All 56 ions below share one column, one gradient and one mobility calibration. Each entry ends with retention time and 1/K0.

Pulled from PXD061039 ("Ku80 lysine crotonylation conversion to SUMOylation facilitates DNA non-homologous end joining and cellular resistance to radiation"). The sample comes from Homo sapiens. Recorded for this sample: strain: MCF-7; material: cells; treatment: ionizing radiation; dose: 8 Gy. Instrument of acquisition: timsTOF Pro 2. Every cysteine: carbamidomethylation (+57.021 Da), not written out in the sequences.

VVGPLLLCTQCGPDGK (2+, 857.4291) RT 44.9 min; 1/K0 = 1.092
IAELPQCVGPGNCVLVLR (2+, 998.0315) RT 58.8 min; 1/K0 = 1.177
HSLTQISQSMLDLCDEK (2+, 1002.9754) RT 46.9 min; 1/K0 = 1.177
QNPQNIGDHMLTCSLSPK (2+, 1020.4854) RT 31.8 min; 1/K0 = 1.193
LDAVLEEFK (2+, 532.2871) RT 45.7 min; 1/K0 = 0.865
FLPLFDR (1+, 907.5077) RT 51.4 min; 1/K0 = 1.242
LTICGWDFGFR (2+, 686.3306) RT 73.3 min; 1/K0 = 0.968
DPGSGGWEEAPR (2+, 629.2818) RT 16.1 min; 1/K0 = 0.924
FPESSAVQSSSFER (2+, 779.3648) RT 25.0 min; 1/K0 = 1.024
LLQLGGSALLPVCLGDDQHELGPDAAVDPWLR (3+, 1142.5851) RT 82.3 min; 1/K0 = 1.123
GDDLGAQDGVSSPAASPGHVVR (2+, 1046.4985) RT 20.1 min; 1/K0 = 1.183
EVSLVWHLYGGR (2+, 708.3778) RT 47.2 min; 1/K0 = 1.024
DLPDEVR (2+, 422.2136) RT 10.5 min; 1/K0 = 0.813
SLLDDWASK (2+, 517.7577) RT 42.5 min; 1/K0 = 0.835
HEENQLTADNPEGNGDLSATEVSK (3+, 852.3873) RT 22.8 min; 1/K0 = 0.968
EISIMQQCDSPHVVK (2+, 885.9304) RT 25.3 min; 1/K0 = 1.126
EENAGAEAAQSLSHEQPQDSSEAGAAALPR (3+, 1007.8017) RT 32.1 min; 1/K0 = 1.243
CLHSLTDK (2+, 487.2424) RT 0.2 min; 1/K0 = 0.841
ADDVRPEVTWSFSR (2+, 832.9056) RT 37.6 min; 1/K0 = 1.067
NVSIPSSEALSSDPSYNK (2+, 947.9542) RT 32.6 min; 1/K0 = 1.160
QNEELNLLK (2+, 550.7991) RT 27.8 min; 1/K0 = 0.892
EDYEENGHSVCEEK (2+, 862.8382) RT 6.0 min; 1/K0 = 1.062
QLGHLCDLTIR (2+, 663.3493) RT 29.2 min; 1/K0 = 0.980
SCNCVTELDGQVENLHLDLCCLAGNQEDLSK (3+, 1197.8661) RT 71.3 min; 1/K0 = 1.142
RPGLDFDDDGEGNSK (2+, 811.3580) RT 14.1 min; 1/K0 = 1.034
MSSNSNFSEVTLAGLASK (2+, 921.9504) RT 49.9 min; 1/K0 = 1.147
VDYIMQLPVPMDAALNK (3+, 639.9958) RT 77.2 min; 1/K0 = 0.869
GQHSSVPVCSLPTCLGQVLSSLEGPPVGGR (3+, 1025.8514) RT 80.1 min; 1/K0 = 1.062
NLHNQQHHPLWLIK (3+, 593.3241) RT 15.5 min; 1/K0 = 0.879
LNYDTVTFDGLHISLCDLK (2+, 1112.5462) RT 74.8 min; 1/K0 = 1.342
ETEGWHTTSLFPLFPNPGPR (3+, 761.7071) RT 70.4 min; 1/K0 = 0.922
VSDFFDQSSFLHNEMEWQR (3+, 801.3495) RT 65.5 min; 1/K0 = 0.924
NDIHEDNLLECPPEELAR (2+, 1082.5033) RT 41.9 min; 1/K0 = 1.215
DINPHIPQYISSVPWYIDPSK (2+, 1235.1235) RT 75.4 min; 1/K0 = 1.308
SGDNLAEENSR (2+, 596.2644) RT 3.0 min; 1/K0 = 0.883
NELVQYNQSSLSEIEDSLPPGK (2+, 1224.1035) RT 60.6 min; 1/K0 = 1.322
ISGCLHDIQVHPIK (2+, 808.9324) RT 21.7 min; 1/K0 = 1.091
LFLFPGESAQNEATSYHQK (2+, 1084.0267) RT 41.9 min; 1/K0 = 1.257
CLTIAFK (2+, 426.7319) RT 29.9 min; 1/K0 = 0.776
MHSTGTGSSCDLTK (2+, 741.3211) RT 3.3 min; 1/K0 = 0.987
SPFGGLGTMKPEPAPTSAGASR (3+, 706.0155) RT 31.7 min; 1/K0 = 0.893
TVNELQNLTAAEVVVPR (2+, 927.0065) RT 58.2 min; 1/K0 = 1.128
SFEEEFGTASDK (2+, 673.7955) RT 23.4 min; 1/K0 = 0.966
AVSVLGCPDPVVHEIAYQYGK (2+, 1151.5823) RT 53.1 min; 1/K0 = 1.265
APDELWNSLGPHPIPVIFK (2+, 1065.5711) RT 75.2 min; 1/K0 = 1.291
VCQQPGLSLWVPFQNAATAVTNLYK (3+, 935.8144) RT 86.5 min; 1/K0 = 1.033
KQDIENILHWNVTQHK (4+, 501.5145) RT 34.0 min; 1/K0 = 0.783
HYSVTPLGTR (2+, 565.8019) RT 10.1 min; 1/K0 = 0.906
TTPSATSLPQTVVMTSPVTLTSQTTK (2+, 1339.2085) RT 61.1 min; 1/K0 = 1.350
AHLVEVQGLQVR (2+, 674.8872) RT 26.0 min; 1/K0 = 0.990
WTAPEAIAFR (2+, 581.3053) RT 44.9 min; 1/K0 = 0.903
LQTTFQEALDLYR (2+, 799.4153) RT 59.6 min; 1/K0 = 1.072
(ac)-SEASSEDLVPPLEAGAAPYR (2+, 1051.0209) RT 63.4 min; 1/K0 = 1.216
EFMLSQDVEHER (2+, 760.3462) RT 25.1 min; 1/K0 = 1.055
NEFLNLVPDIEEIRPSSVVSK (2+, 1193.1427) RT 75.7 min; 1/K0 = 1.299
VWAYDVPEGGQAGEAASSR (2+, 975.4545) RT 32.3 min; 1/K0 = 1.164